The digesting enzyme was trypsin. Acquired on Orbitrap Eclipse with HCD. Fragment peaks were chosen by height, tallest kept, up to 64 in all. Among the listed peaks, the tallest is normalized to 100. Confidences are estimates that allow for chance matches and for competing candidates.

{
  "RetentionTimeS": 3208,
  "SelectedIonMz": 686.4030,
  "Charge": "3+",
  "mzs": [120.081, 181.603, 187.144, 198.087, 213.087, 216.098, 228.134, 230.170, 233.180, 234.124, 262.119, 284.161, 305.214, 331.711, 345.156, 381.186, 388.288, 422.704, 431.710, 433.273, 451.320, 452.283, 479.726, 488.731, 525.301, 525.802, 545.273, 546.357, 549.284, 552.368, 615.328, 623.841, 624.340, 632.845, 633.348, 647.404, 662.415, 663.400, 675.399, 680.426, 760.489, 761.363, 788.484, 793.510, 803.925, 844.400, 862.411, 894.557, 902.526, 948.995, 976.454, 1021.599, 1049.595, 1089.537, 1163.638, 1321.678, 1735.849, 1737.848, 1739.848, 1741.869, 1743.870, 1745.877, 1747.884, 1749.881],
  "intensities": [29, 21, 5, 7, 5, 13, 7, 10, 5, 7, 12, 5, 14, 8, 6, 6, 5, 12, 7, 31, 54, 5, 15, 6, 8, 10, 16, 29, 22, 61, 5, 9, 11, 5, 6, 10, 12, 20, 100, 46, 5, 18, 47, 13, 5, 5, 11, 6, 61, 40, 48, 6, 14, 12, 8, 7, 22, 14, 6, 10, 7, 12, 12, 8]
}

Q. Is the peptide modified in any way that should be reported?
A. Yes, it bears a TMTpro tag on the N-terminus and a TMTpro tag on K12.

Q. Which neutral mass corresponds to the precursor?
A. 2056.187 Da, calculated as (m/z − 1.00728) × 3.

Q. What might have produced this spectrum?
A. [TMTpro]-QLEINFNTLQTK[TMTpro] (0.99)

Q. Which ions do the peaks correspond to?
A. 451.320 is y1 +K[TMTpro], 552.368 is y2 +T, 680.426 is y3 +Q, 793.510 is y4 +L, 894.557 is y5 +T, 433.273 is b1 +[TMTpro]-Q, 546.357 is b2 +L, 675.399 is b3 +E, 788.484 is b4 +I, 902.526 is b5 +N, 1049.595 is b6 +F, 1163.638 is b7 +N, 662.415 is y3-H2O, 663.400 is y3-NH3, 331.711 is y3-H2O²⁺, 647.404 is a3, 760.489 is a4, 1021.599 is a6, 198.087 is NT-H2O internal, 216.098 is NT internal, 228.134 is IN internal, 234.124 is NF-CO internal, 262.119 is NF internal, 120.081 is imm. F, 305.214 is whole tag

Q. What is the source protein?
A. Alpha-actinin-1 (Actn1, Q7TPR4), residues 333 to 344 (other genes whose proteins hold it: 3).

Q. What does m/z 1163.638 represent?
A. m/z 1163.638 represents b7, namely the first 7 residues (QLEINFN), charge 1+.